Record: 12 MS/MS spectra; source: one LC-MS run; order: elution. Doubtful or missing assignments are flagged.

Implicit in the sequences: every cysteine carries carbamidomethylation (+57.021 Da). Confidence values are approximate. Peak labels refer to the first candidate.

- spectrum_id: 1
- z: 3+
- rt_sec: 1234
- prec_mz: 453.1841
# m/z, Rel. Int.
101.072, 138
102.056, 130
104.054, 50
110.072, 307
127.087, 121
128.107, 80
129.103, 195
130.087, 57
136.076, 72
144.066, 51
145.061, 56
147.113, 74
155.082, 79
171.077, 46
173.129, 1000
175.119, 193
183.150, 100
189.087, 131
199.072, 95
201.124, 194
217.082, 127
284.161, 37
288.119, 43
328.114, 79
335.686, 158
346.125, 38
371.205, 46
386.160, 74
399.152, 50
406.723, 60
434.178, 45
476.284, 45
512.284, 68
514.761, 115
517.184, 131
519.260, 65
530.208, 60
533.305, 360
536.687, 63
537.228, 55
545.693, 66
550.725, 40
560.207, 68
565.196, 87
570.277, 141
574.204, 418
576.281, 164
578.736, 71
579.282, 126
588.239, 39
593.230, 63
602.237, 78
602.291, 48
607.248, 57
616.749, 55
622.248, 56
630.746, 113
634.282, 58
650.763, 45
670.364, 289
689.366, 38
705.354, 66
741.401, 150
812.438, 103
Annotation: no assignments
Peptide matches: no peptide assigned

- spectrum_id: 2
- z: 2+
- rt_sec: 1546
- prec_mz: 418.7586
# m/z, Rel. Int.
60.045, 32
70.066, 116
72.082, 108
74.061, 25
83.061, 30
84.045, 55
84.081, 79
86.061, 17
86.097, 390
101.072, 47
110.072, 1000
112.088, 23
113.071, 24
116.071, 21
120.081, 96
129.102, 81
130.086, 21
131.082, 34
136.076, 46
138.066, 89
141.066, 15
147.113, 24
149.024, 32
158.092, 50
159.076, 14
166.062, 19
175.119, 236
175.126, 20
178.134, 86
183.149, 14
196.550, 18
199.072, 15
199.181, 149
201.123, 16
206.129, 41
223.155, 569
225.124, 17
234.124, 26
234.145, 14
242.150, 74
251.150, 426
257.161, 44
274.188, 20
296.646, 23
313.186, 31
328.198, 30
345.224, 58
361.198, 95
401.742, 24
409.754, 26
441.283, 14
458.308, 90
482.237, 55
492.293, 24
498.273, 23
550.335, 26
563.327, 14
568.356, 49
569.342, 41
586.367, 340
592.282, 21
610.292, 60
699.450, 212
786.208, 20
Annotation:
H immonium: 110.072
a2: 223.155
b2: 251.150
L/I immonium: 86.097
y5: 586.367
y1: 175.119
y6: 699.450
V immonium: 72.082
b3-H2O: 361.198
y4: 458.308
internal-LQ: 242.150
y3: 345.224
Q-NH3 immonium: 84.045
y1-NH3: 158.092
Q immonium: 101.072
y2-NH3: 257.161
y5-NH3: 569.342
internal-QLA: 313.186
y3-NH3: 328.198
prec-H2O++: 409.754
b4: 492.293
R-NH3 immonium: 112.088
y2: 274.188
y4-NH3: 441.283
b5: 563.327
Peptide matches:
1) HLQLAVR (confidence 0.95)
Formula: C37H65N13O9 | Calculated mass: 835.5028 Da

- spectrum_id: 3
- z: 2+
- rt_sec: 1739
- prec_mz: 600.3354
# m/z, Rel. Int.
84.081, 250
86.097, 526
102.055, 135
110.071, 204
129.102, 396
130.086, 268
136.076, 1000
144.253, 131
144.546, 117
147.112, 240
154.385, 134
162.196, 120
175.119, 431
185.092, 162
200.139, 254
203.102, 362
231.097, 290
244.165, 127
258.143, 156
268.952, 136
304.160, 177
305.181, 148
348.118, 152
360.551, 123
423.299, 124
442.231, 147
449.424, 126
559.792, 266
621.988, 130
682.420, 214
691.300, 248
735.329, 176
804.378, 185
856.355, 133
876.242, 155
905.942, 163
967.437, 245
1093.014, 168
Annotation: no assignments
Peptide matches: unidentified

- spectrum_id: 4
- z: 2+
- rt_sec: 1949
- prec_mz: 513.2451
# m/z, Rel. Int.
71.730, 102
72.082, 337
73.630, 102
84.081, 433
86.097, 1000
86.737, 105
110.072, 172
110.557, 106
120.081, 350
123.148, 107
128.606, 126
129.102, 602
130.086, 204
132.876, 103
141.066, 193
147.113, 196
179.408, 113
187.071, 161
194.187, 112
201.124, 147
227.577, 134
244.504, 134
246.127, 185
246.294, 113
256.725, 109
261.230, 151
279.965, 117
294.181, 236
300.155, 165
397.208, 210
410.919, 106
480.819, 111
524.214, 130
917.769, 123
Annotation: no assignments
Peptide matches: unknown

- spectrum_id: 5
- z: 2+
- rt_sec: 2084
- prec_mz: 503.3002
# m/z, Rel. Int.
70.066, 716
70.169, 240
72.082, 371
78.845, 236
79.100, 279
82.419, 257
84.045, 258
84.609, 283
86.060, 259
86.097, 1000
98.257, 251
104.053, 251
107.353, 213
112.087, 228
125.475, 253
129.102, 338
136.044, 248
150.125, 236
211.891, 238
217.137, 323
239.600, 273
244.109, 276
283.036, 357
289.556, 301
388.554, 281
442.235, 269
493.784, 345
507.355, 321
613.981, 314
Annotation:
V immonium: 72.082
y1-H2O: 129.102
y4: 442.235
Peptide matches:
1) KHVKAHSAK (confidence 0.50)

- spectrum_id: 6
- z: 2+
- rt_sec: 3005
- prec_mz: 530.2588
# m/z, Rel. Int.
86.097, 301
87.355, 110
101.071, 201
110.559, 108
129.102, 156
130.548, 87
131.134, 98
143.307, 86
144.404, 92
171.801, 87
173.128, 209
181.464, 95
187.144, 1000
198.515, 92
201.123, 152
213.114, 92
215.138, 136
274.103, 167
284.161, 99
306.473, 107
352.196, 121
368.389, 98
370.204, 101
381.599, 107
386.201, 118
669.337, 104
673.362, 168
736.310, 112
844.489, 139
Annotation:
b5: 669.337
Peptide matches:
1) KFTEYSER (confidence 0.50)

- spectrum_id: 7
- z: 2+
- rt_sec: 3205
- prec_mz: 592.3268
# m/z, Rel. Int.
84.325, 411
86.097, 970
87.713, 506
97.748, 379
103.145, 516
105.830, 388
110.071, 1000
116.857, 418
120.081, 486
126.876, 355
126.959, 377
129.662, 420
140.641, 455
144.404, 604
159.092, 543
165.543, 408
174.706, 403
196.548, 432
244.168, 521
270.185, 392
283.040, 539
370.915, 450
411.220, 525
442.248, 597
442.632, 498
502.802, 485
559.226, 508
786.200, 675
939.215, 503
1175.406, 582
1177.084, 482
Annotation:
y2: 244.168
b5: 559.226
Peptide matches:
1) EEGDKRPKPK (confidence 0.35)

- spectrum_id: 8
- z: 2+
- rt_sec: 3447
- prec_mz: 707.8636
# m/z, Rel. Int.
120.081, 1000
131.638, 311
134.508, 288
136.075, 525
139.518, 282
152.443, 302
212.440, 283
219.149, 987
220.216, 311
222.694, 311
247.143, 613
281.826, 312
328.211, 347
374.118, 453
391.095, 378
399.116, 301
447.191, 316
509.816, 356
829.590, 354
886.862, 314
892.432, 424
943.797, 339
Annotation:
F immonium: 120.081
a2: 219.149
b2: 247.143
Y immonium: 136.075
y9: 892.432
Peptide matches:
1) VFIYSSGSVEAQK (confidence 0.60)

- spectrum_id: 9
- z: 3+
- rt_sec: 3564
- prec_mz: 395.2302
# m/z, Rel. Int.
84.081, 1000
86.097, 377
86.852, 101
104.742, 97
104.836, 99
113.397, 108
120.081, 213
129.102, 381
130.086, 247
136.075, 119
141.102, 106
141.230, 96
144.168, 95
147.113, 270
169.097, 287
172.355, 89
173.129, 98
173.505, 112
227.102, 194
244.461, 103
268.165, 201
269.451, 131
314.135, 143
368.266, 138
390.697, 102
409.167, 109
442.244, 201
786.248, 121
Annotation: no assignments
Peptide matches: none found

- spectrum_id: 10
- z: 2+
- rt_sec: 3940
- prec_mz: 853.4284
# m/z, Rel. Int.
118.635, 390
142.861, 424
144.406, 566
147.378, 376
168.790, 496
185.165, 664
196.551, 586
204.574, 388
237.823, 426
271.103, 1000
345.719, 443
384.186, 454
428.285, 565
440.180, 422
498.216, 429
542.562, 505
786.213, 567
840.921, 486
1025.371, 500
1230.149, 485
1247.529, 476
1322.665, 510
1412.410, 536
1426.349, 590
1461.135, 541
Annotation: no assignments
Peptide matches: unidentified

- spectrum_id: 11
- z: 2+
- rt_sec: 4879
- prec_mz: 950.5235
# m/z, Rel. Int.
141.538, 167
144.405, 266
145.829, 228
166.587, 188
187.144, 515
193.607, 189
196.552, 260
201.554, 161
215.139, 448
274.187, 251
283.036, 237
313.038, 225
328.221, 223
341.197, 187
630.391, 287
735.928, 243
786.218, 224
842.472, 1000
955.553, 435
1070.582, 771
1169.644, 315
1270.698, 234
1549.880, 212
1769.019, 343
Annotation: no assignments
Peptide matches: no peptide assigned

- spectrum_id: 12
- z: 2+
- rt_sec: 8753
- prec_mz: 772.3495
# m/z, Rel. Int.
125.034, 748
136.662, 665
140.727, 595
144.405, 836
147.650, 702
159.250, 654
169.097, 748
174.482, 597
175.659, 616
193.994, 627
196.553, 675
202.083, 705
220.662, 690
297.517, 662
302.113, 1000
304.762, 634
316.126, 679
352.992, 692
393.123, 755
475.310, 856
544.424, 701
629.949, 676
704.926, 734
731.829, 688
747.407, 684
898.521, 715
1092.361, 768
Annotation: no assignments
Peptide matches: unidentified

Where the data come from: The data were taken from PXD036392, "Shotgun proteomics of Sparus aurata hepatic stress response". The sample material stems from Sparus aurata. Recorded for this sample: material: liver; trial: hypoxia; time: 48 h. The digestion used trypsin. Data were collected on Q Exactive.